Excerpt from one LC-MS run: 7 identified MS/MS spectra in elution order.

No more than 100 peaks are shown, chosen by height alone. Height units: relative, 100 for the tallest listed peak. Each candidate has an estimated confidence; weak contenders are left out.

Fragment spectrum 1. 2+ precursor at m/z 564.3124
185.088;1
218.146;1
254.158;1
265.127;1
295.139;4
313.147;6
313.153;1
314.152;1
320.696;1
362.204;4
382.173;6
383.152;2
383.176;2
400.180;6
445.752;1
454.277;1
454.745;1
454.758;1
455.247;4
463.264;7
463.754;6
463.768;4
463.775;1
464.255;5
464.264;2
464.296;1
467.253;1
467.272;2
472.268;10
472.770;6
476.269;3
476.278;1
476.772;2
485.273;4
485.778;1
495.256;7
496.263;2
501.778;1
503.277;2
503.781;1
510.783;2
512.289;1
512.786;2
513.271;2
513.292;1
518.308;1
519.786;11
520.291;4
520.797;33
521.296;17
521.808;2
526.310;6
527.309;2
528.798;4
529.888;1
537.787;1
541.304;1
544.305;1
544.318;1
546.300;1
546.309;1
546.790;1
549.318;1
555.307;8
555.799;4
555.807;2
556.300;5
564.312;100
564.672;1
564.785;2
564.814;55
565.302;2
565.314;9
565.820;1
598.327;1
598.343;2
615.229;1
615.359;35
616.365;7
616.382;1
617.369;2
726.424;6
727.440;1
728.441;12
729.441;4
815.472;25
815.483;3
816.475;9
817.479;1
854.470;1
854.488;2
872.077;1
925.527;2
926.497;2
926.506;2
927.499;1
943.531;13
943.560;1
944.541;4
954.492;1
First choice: SPQSLPRGSKA
Match confidence: almost certain
Calculated mass: 1126.6095 Da; Taxon: Mus musculus; Neutral mass: 1126.610 Da
Identified fragments: p 2+ = 564.31, p 2+ 13C = 564.81, y(6) = 615.36, y(10) 2+ = 520.80, y(8) = 815.47, y(10) 2+ 13C = 521.30, y(9) = 943.53, y(7) = 728.44, b(10) 2+ = 519.79, y(9) 2+ = 472.27, p 2+ 13C2 = 565.31, y(8) 13C = 816.48, p-H2O 2+ = 555.31, y(9)-H2O 2+ = 463.26, b(5)-H2O = 495.26, y(6) 13C = 616.37, int PRGSK = 526.31, y(9) 2+ 13C = 472.77, y(9)-NH3 2+ = 463.75, b(4) = 400.18, b(4)-H2O = 382.17, y(9)-NH3 2+ 13C = 464.26, y(7) 13C = 729.44, y(9) 13C = 944.54, b(3)-H2O = 295.14, y(9)-H2O 2+ 13C = 463.77, a(5) = 485.27, p-NH3 2+ = 555.80, b(10) 2+ 13C = 520.29, y(4) = 362.20, int PRGSK 13C = 527.31, b(10)-H2O 2+ = 510.78, b(4)-NH3 = 383.15, p-H2O 2+ 13C = 555.81, b(5) = 513.27, b(4)-H2O 13C = 383.18, y(6) 13C2 = 617.37, b(5)-H2O 13C = 496.26, y(9)-H2O = 925.53, y(9)-NH3 = 926.51, b(3) = 313.15, p 2+ 13C3 = 565.82, y(8) 13C2 = 817.48, y(5) = 518.31, y(6)-NH3 = 598.33, y(10)-NH3 2+ = 512.29, y(2) = 218.15, int SLPR = 454.28

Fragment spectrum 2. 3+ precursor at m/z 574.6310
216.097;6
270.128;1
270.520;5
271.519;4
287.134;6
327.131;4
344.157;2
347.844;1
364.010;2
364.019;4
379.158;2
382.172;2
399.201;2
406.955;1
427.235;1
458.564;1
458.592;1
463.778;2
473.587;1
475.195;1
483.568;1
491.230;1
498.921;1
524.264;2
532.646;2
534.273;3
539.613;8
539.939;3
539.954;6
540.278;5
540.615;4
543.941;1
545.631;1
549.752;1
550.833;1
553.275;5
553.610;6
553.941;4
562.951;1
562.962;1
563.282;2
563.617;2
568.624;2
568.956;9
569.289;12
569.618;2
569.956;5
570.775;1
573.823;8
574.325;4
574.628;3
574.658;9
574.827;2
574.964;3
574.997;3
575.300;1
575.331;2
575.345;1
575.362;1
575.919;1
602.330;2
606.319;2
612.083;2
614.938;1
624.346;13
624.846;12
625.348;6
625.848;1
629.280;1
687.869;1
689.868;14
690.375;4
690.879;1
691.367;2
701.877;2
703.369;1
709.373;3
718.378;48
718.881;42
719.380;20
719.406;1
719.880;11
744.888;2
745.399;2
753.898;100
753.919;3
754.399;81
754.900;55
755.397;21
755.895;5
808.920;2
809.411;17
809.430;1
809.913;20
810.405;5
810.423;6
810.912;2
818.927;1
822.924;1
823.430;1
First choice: SQAGMTGYGRPRQIIS
Match confidence: almost certain
Calculated mass: 1720.8679 Da; Taxon: Mus musculus; Neutral mass: 1720.871 Da
Identified fragments: y(14) 2+ = 753.90, y(14) 2+ 13C = 754.40, y(14) 2+ 13C2 = 754.90, y(13) 2+ = 718.38, y(13) 2+ 13C = 718.88, y(14) 2+ 13C3 = 755.40, y(15)-NH3 2+ 13C = 809.91, y(13) 2+ 13C2 = 719.38, y(15)-NH3 2+ = 809.41, y(12) 2+ = 689.87, y(11) 2+ = 624.35, y(11) 2+ 13C = 624.85, p-NH3 3+ 13C = 569.29, y(13) 2+ 13C3 = 719.88, p-NH3 3+ = 568.96, b(2) = 216.10, b(3) = 287.13, y(11) 2+ 13C2 = 625.35, b(4)-NH3 = 327.13, y(12) 2+ 13C = 690.38, p 3+ 13C = 574.96, p 3+ = 574.63, y(13)-H2O 2+ = 709.37, y(8) 2+ = 463.78, p-H2O 3+ = 568.62, b(4) = 344.16, b(15) 2+ = 808.92, y(14)-H2O 2+ = 744.89, p 3+ 13C2 = 575.30, b(5) = 475.20, y(11) 2+ 13C3 = 625.85, y(12) 2+ 13C2 = 690.88

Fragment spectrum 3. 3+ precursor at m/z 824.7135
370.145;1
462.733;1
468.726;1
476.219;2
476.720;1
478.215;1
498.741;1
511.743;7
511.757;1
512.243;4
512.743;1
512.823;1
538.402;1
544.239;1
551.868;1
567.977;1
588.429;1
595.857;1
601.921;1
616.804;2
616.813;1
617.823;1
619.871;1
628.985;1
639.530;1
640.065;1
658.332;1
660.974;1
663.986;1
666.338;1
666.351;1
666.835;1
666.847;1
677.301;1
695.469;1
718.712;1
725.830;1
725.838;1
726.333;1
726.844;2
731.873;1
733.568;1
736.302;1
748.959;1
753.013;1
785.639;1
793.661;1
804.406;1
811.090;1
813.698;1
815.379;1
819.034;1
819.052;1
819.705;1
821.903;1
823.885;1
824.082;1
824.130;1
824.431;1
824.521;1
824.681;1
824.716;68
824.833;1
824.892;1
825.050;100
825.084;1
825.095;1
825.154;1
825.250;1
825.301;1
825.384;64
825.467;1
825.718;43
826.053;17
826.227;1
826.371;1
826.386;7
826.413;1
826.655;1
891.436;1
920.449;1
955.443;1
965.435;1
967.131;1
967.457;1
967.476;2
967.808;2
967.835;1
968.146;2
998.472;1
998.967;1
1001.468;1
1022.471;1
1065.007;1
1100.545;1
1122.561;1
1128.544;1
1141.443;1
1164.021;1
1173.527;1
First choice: SEGAQANRHAPLVEFEEEESDK
Match confidence: almost certain
Calculated mass: 2471.1201 Da; Taxon: Mus musculus; Neutral mass: 2471.119 Da
Identified fragments: p 3+ 13C = 825.05, p 3+ = 824.72, b(10) 2+ = 511.74, b(10) 2+ 13C = 512.24, b(9) 2+ = 476.22, p-NH3 3+ = 819.03, y(12) 2+ = 725.83, b(12) 2+ = 616.81, y(6) = 736.30, y(12) 2+ 13C = 726.33, b(10) 2+ 13C2 = 512.74, b(15) 2+ = 804.41, b(9) 2+ 13C = 476.72, b(10) = 1022.47, b(6) = 544.24, y(9) = 1141.44, y(11) 2+ = 677.30, b(13) 2+ = 666.34, y(20) 2+ = 1128.54, y(4) = 478.22, b(13) 2+ 13C = 666.84

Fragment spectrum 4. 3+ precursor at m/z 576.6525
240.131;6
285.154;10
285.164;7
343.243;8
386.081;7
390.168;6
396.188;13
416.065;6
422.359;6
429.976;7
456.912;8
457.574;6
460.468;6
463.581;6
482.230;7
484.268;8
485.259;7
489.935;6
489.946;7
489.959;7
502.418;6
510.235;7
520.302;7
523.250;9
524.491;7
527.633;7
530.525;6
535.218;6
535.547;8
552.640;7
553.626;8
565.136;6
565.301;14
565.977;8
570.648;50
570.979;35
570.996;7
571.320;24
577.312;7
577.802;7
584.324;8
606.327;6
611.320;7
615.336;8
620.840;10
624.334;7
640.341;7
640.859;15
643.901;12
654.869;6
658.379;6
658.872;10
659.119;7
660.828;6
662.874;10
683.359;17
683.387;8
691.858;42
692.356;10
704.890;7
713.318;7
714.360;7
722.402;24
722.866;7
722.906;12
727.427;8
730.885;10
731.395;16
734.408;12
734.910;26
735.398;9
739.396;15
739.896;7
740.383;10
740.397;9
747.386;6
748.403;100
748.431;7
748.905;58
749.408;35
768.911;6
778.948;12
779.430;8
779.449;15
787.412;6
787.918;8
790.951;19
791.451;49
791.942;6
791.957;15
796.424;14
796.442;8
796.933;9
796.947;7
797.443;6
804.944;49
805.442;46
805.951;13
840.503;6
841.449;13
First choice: GNLQNLERKNAGSLLT
Match confidence: almost certain
Calculated mass: 1726.9326 Da; Taxon: Mus musculus; Neutral mass: 1726.936 Da
Identified fragments: b(14) 2+ = 748.40, b(14) 2+ 13C = 748.91, p-H2O 3+ = 570.65, b(15) 2+ = 804.94, b(15) 2+ 13C = 805.44, b(13) 2+ = 691.86, b(14) 2+ 13C2 = 749.41, p-H2O 3+ 13C = 570.98, y(13) 2+ = 722.40, b(13)-NH3 2+ = 683.36, b(14)-H2O 2+ = 739.40, y(14) 2+ 13C = 779.45, b(15)-NH3 2+ = 796.42, b(15) 2+ 13C2 = 805.95, b(4)-NH3 = 396.19, y(13) 2+ 13C = 722.91, y(14) 2+ = 778.95, b(3) = 285.15, b(13) 2+ 13C = 692.36, b(15)-NH3 2+ 13C = 796.93, b(14)-H2O 2+ 13C2 = 740.40, b(10) 2+ = 584.32, b(11)-NH3 2+ = 611.32, b(14)-H2O 2+ 13C = 739.90, b(6) = 640.34, b(5)-NH3 = 510.24, y(12) 2+ = 658.38

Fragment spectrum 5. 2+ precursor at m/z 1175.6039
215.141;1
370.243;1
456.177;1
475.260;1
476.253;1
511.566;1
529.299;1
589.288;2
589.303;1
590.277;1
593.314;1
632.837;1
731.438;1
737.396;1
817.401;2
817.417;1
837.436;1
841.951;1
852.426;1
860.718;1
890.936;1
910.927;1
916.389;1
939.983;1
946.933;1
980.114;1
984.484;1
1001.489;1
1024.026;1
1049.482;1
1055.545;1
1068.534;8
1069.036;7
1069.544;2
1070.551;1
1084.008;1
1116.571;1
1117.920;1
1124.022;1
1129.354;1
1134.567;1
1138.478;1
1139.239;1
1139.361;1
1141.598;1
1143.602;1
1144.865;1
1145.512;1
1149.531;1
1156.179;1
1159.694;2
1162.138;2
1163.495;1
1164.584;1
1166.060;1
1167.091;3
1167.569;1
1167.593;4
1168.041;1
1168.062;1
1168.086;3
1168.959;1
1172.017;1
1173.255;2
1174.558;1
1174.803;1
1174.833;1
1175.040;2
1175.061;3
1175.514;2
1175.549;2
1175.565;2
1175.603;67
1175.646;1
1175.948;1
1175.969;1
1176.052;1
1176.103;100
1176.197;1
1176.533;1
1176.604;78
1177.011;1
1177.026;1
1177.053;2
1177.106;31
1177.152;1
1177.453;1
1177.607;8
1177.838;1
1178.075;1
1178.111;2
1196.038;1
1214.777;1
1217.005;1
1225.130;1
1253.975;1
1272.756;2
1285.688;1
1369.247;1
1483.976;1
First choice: TKAVEHADGGVAAGVAVLDNPYPV
Match confidence: highly likely
Calculated mass: 2349.1965 Da; Neutral mass: 2349.193 Da
Identified fragments: b(22) 2+ = 1068.53, b(22) 2+ 13C = 1069.04, p-NH3 2+ 13C = 1167.59, p-NH3 2+ = 1167.09, p-NH3 2+ 13C2 = 1168.09, b(22) 2+ 13C2 = 1069.54, y(7) = 817.42, b(7) = 737.40, b(5) = 529.30, y(5) = 589.30, y(2) = 215.14, y(4) = 475.26, y(11) = 1143.60, b(8) = 852.43, y(13) = 1285.69, y(23)-NH3 2+ = 1116.57

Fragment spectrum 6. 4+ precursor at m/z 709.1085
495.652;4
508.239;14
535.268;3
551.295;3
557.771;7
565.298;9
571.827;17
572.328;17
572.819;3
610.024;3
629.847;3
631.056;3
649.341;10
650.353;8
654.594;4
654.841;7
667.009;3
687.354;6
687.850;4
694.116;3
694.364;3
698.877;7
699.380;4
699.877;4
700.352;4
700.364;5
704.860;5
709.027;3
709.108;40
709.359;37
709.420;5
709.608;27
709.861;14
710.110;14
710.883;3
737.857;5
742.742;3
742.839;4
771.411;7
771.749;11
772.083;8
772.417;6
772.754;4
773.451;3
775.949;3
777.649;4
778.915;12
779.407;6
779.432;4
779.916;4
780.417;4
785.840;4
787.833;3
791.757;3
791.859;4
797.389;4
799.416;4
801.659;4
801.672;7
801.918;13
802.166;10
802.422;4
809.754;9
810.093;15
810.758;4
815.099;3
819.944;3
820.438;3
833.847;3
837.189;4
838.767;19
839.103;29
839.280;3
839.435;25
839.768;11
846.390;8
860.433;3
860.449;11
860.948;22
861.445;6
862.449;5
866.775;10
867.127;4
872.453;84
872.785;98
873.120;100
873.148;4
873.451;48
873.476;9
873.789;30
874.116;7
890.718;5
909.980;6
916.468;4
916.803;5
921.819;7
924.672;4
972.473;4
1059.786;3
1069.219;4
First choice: SMTSDSLRHVYGELDLQIQRRPTM
Match confidence: highly likely
Calculated mass: 2832.4011 Da; Taxon: Mus musculus; Neutral mass: 2832.405 Da
Identified fragments: y(22) 3+ 13C2 = 873.12, y(22) 3+ 13C = 872.79, y(22) 3+ = 872.45, y(22) 3+ 13C3 = 873.45, p 4+ = 709.11, p 4+ 13C = 709.36, y(21) 3+ 13C = 839.10, p 4+ 13C2 = 709.61, y(21) 3+ 13C2 = 839.44, y(14) 2+ 13C = 860.95, y(21) 3+ = 838.77, y(9) 2+ 13C = 572.33, y(9) 2+ = 571.83, y(20) 3+ 13C = 810.09, p 4+ 13C3 = 709.86, b(9) 2+ = 508.24, y(13) 2+ = 778.92, y(21) 3+ 13C3 = 839.77, y(14) 2+ = 860.45, y(19) 3+ 13C = 771.75, y(20) 3+ = 809.75, y(19) 3+ 13C2 = 772.08, b(15) 2+ = 846.39, y(22) 4+ 13C = 654.84, b(10) 2+ = 557.77, y(19) 3+ = 771.41, y(15) 2+ = 909.98, y(23) 4+ = 687.35, y(14) 2+ 13C2 = 861.45, y(19) 3+ 13C3 = 772.42, p-NH3 4+ = 704.86, y(22) 4+ = 654.59

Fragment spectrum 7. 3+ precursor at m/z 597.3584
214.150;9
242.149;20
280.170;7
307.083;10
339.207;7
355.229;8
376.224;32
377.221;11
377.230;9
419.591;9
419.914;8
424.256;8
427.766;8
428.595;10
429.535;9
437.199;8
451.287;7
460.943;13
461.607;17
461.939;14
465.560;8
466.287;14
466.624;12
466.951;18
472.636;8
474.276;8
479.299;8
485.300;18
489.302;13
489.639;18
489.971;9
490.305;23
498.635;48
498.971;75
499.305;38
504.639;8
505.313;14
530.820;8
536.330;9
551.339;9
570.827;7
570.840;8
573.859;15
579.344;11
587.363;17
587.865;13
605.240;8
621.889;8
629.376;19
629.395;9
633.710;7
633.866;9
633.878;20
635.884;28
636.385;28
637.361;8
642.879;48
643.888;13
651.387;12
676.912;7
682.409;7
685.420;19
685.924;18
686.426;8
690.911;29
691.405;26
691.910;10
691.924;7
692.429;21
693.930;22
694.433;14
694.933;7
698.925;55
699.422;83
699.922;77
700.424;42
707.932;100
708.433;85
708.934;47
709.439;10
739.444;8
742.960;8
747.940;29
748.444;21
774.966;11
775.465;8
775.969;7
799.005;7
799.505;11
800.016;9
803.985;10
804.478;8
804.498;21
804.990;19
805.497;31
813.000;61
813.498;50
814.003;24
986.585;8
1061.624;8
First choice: QILGQAKKHPSLIPLF
Match confidence: almost certain
Calculated mass: 1789.0614 Da; Taxon: Mus musculus; Neutral mass: 1789.053 Da
Identified fragments: b(13) 2+ = 707.93, b(13) 2+ 13C = 708.43, b(13)-NH3 2+ = 699.42, b(13)-NH3 2+ 13C = 699.92, b(15) 2+ = 813.00, b(13)-H2O 2+ = 698.93, b(15) 2+ 13C = 813.50, b(12)-NH3 2+ = 642.88, b(13) 2+ 13C2 = 708.93, b(13)-NH3 2+ 13C2 = 700.42, y(3) = 376.22, b(14)-NH3 2+ = 747.94, b(15) 2+ 13C2 = 814.00, b(14)-NH3 2+ 13C = 748.44, b(15)-NH3 2+ = 804.50, b(2) = 242.15, y(4) = 489.30, b(12) 2+ = 651.39, y(14) 2+ = 774.97, b(13) 2+ 13C3 = 709.44, b(15)-H2O 2+ = 803.99, b(10) 2+ = 551.34, y(3) 13C = 377.23, b(9)-H2O = 986.59, y(14) 2+ 13C = 775.47, b(3) = 355.23, b(7) = 739.44, y(14) 2+ 13C2 = 775.97

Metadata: The sample was prepared from Mus musculus. Experimental condition: material: kidney; extract: endogenous peptide extract. Enzyme: none (no digestion step). Mass spectrometer used: timsTOF HT.